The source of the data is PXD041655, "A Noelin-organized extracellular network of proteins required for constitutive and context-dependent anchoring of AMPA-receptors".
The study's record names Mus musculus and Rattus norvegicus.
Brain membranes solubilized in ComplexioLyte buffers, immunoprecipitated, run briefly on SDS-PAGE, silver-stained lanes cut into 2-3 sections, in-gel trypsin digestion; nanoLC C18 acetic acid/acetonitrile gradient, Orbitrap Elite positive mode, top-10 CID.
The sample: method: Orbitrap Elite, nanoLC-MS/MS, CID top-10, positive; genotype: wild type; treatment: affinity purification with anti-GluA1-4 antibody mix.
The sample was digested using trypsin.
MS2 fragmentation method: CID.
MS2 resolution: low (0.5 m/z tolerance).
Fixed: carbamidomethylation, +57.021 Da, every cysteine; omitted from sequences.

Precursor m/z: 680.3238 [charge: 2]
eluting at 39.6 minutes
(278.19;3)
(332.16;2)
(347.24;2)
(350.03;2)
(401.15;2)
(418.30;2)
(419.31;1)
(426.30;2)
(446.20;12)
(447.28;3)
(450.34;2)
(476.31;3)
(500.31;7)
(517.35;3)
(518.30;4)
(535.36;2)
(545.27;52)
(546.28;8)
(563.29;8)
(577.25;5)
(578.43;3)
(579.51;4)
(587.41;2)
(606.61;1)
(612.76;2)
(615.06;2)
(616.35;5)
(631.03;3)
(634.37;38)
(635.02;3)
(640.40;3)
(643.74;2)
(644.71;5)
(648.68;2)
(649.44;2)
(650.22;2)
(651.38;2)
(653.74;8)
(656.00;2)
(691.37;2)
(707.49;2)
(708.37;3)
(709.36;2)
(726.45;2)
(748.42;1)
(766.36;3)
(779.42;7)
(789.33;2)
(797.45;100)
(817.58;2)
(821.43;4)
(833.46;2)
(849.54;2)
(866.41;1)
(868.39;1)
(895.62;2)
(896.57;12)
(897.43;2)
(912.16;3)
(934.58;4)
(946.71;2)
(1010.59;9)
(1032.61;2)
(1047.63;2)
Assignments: 347.24: y3 +SIK | 476.31: y4 +E | 577.25: y5 +T | 634.37: y6 +G | 797.45: y7 +Y | 896.57: y8 +V | 1010.59: y9 +N | 587.41: y10++ +Y | 563.29: b5 | 616.35: y6-H2O | 779.42: y7-H2O | 332.16: b3-H2O | 446.20: b4-H2O | 545.27: b5-H2O | 708.37: b6-H2O | 766.36: b7-NH3 | 535.36: a5 | 897.43: y8 13C
Interpretation: EGYNVYGTESIK
Reliability: 99%
Modified residues: none | Elemental formula: C60H90N14O22 | Calculated monoisotopic mass: 1358.6354 Da | Precursor mass error: -1.7 ppm | Share of listed intensity explained: 69% | Precursor neutral mass: 1358.633 Da